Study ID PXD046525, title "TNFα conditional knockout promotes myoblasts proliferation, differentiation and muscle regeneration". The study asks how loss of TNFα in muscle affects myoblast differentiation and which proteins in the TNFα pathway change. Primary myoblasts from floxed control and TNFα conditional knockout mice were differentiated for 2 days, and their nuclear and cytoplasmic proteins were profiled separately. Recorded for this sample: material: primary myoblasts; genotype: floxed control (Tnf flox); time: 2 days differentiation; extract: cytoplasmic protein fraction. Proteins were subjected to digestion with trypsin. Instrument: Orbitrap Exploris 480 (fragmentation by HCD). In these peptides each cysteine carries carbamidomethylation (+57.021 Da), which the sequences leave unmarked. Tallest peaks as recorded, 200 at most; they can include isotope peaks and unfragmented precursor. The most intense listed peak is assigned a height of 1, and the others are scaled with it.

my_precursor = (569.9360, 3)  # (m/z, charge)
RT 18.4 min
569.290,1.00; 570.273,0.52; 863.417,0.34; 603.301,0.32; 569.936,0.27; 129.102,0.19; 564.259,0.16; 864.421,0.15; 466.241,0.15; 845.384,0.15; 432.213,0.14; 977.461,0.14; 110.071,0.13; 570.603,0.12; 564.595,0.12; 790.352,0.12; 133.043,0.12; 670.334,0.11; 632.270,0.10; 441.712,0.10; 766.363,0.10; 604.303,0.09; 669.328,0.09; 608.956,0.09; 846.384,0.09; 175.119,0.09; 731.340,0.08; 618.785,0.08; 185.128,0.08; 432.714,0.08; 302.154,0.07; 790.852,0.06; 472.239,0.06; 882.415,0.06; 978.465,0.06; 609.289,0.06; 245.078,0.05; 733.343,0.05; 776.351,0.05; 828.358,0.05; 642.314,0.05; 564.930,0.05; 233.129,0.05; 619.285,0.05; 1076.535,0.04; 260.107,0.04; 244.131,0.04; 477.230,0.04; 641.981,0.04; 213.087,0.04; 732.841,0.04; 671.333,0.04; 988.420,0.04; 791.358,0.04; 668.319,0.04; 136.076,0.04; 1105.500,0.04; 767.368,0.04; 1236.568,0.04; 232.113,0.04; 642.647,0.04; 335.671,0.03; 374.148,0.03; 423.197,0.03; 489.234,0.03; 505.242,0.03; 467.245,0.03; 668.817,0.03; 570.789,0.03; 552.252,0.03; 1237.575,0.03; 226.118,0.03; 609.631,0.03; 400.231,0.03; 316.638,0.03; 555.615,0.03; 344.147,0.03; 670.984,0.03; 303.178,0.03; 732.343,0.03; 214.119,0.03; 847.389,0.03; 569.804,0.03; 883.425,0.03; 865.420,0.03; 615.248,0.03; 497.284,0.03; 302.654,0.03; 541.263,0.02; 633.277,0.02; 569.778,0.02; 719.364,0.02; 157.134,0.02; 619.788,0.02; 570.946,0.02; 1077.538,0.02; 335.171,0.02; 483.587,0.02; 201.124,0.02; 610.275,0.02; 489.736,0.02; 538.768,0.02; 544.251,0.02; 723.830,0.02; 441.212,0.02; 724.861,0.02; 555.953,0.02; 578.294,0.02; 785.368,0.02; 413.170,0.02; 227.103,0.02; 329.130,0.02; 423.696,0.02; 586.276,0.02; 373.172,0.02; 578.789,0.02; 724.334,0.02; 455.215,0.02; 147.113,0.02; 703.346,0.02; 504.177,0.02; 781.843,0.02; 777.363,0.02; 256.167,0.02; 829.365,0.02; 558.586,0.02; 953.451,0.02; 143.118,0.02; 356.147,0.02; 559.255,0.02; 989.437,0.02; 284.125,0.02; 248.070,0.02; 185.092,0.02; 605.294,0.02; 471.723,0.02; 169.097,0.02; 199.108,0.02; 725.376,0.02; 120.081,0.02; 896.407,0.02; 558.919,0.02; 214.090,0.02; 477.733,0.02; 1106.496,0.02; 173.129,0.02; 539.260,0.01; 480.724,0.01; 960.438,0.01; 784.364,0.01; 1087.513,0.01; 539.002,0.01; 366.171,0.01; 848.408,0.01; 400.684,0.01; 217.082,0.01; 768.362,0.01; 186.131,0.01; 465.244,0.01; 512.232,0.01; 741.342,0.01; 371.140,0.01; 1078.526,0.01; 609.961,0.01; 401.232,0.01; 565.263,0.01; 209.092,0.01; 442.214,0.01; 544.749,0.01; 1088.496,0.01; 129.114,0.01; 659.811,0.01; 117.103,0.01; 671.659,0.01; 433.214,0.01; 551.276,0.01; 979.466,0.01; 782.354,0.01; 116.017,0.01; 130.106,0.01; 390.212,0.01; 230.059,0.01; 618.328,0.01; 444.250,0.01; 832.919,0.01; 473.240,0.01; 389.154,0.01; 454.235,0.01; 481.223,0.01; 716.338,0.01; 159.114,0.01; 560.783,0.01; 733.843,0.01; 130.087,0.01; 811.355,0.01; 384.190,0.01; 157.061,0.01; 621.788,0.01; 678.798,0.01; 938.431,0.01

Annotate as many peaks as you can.
- immonium H, 110.071
- immonium R, 129.114
- immonium C(cam), 133.043
- immonium Y, 136.076
- y1, 175.119
- int. VN, 214.119
- int. DE-CO, 217.082
- b2-H2O, 226.118
- b2-NH3, 227.103
- int. VC-CO, 232.113
- b2, 244.131
- int. DE, 245.078
- int. VC, 260.107
- y4 2+, 302.154
- y4 2+ iso1, 302.654
- y2, 303.178
- b5 2+, 316.638
- int. DEV, 344.147
- b3-NH3, 356.147
- b6 2+, 366.171
- b3, 373.172
- int. CVN, 374.148
- b7 2+, 423.197
- b7 2+ iso1, 423.696
- y6 2+, 432.213
- y6 2+ iso1, 432.714
- y6 2+ iso2, 433.214
- a4, 444.250
- b4-H2O, 454.235
- b4-NH3, 455.215
- y3, 466.241
- y3 iso1, 467.245
- b8 2+, 471.723
- b4, 472.239
- b4 iso1, 473.240
- y7-NH3 2+, 480.724
- y7-NH3 2+ iso1, 481.223
- y7 2+, 489.234
- y7 2+ iso1, 489.736
- int. DEVC, 504.177
- y8 2+, 538.768
- b9-H2O 2+, 544.251
- b9-H2O 2+ iso1, 544.749
- prec-NH3 3+, 564.259
- prec-NH3 3+ iso1, 564.595
- prec-NH3 3+ iso2, 564.930
- prec-NH3 3+ iso3, 565.263
- prec 3+, 569.936
- prec 3+ iso1, 570.273
- prec 3+ iso2, 570.603
- y4-NH3, 586.276
- y4, 603.301
- y4 iso1, 604.303
- y9-NH3 2+, 610.275
- b5-NH3, 615.248
- y9 2+, 618.785
- y9 2+ iso1, 619.285
- y9 2+ iso2, 619.788
- b10 2+, 621.788
- b5, 632.270
- b5 iso1, 633.277
- y10-NH3 2+, 659.811
- y10 2+, 668.319
- y10 2+ iso1, 668.817
- a6, 703.346
- y11-H2O 2+, 723.830
- y11-H2O 2+ iso1, 724.334
- b6, 731.340
- b6 iso1, 732.343
- y11 2+, 732.841
- y11 2+ iso1, 733.343
- y11 2+ iso2, 733.843
- y5, 766.363
- y5 iso1, 767.368
- y12-NH3 2+, 781.843
- y12 2+, 790.352
- y12 2+ iso1, 790.852
- y12 2+ iso2, 791.358
- b7-NH3, 828.358
- b7-NH3 iso1, 829.365
- b7, 845.384
- b7 iso1, 846.384
- b7 iso2, 847.389
- y6, 863.417
- y6 iso1, 864.421
- y6 iso2, 865.420
- y7-NH3, 960.438
- y7, 977.461
- y7 iso1, 978.465
- y7 iso2, 979.466
- y8, 1076.535
- y8 iso1, 1077.538
- b9, 1105.500
- b9 iso1, 1106.496
- y9, 1236.568
- y9 iso1, 1237.575

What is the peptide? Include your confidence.
KDEVCVNPYHYQR (0.99)
Probably mixed in: LAAPDPGDPQR/2 at m/z 568.79, with b2 185.128, b3 256.167, y3 400.231, y6 669.328, y7 784.364